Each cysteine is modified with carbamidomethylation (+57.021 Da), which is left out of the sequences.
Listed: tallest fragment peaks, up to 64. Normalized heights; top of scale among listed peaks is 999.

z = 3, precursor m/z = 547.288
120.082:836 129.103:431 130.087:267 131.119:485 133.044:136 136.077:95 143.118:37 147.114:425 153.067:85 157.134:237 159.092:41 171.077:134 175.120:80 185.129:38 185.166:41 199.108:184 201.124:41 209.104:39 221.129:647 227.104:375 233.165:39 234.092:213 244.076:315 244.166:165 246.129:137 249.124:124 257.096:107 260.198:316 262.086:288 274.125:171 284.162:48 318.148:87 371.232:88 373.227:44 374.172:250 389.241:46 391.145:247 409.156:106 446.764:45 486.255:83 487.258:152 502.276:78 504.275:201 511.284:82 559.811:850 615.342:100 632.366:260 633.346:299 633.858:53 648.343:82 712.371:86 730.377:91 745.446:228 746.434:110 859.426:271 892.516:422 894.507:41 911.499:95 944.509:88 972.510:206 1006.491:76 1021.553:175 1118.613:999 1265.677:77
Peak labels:
ion	m/z
Imm-F	120.082
y1-H2O	129.103
y1-NH3	130.087
Imm-C(cam)	133.044
y1	147.114
int. PE-CO	199.108
int. TF-CO	221.129
int. PE	227.104
int. CT-CO	234.092
int. CT-H2O	244.076
a2	246.129
int. TF	249.124
y2	260.198
int. CT	262.086
b2	274.125
y3-H2O	371.232
y6(2+)	373.227
int. FPE	374.172
y3	389.241
int. CTF-H2O	391.145
int. CTF	409.156
y7(2+)	446.764
y4-H2O	486.255
int. PEFL	487.258
y8-H2O(2+)	502.276
y4	504.275
y8(2+)	511.284
y9(2+)	559.811
y5-NH3	615.342
y5	632.366
y10(2+)	633.346
int. PEFLKD	730.377
y6	745.446
y7	892.516
y8	1021.553
y9	1118.613
y10	1265.677
Top candidate: ICTFPEFLKDEIK (confidence 99%)
Mods: only the fixed ones | Formula: C76H118N16O22S | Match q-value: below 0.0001 | Precursor neutral mass: 1638.842 Da | Stretches of unproven order: I1-C2

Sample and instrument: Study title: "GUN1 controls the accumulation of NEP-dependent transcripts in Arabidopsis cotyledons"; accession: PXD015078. Species: Arabidopsis thaliana. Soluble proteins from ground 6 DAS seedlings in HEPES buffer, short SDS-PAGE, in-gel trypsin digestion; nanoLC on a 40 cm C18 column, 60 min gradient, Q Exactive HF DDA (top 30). Recorded for this sample: strain: Col-0; genotype: wild type; material: seedlings (cotyledons); treatment: lincomycin; time: 6 days after sowing; extract: soluble protein fraction. Protease for the digest: trypsin.